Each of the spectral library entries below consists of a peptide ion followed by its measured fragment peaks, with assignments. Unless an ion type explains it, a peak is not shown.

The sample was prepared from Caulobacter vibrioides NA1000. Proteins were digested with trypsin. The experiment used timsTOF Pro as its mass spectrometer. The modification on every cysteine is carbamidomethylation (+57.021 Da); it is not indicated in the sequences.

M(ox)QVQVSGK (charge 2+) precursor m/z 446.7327
276.102   107 <b2>
291.164   663 <y3>
311.169   113 <b3-64>
375.165   85 <b3>
390.235   571 <y4>
500.283   101 <y5-18>
501.267   707 <y5-17>
503.224   112 <b4>
518.295   568 <y5>
617.360   1000 <y6>
728.398   940 <y7-17>
Posterior probability: 99%